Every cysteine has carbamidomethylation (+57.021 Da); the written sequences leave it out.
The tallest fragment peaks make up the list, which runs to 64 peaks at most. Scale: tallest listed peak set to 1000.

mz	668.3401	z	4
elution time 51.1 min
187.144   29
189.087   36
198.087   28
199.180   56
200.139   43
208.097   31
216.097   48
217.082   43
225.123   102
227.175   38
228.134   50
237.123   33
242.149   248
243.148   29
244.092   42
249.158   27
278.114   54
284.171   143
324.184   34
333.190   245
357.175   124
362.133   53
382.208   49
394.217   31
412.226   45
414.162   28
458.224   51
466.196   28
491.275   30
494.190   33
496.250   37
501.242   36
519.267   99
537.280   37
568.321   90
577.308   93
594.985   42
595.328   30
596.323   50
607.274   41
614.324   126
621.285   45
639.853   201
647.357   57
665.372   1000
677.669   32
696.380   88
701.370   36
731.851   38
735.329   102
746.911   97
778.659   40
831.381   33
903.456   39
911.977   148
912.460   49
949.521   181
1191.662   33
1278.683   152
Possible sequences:
* LQDTYNLDTNTISK(gg)GNLPGVQHK	99%
Elemental formula: C114H184N34O40 | Calculated monoisotopic mass: 2669.3409 Da | Matched intensity: 78% | Cleavages seen: 15 of 22 | From protein: Prolyl 4-hydroxylase subunit alpha-1 (P4ha1, Q60715) | Location: 137-159 | Organism: Mus musculus
Annotation:
187.144   29 = unknown
189.087   36 = int(DT-28)
198.087   28 = int(TN-18)
199.180   56 = unknown
200.139   43 = int(NL-28)
208.097   31 = unknown
216.097   48 = int(TN)
217.082   43 = int(DT)
225.123   102 = b2-17
227.175   38 = unknown
228.134   50 = int(NL)
237.123   33 = unknown
242.149   248 = b2
243.148   29 = unknown
244.092   42 = int(QD)
249.158   27 = unknown
278.114   54 = int(YN)
284.171   143 = y2
324.184   34 = unknown
333.190   245 = y6(2+)
357.175   124 = b3
362.133   53 = unknown
382.208   49 = int(GNLP)
394.217   31 = y3-18
412.226   45 = y3
414.162   28 = unknown
458.224   51 = b4
466.196   28 = unknown
491.275   30 = unknown
494.190   33 = int(DTYN)
496.250   37 = unknown
501.242   36 = int(SK(gg)GN)
519.267   99 = int(PGVQH)
537.280   37 = unknown
568.321   90 = y5
577.308   93 = unknown
594.985   42 = unknown
595.328   30 = unknown
596.323   50 = y10(2+)
607.274   41 = unknown
614.324   126 = unknown
621.285   45 = b5
639.853   201 = y11(2+)
647.357   57 = unknown
665.372   1000 = y6
677.669   32 = unknown
696.380   88 = y12(2+)
701.370   36 = unknown
731.851   38 = unknown
735.329   102 = b6
746.911   97 = y13(2+)
778.659   40 = unknown
831.381   33 = b7-17
903.456   39 = y16-17(2+)
911.977   148 = y16(2+)
912.460   49 = unknown
949.521   181 = y9
1191.662   33 = y10
1278.683   152 = y11

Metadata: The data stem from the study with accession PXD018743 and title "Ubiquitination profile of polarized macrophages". The specimen is from Mus musculus. Recorded for this sample: material: macrophages; treatment: interleukin-4; extract: K-ε-GG ubiquitin remnant peptide enrichment. Enzyme: trypsin. Measured on Q Exactive (HCD).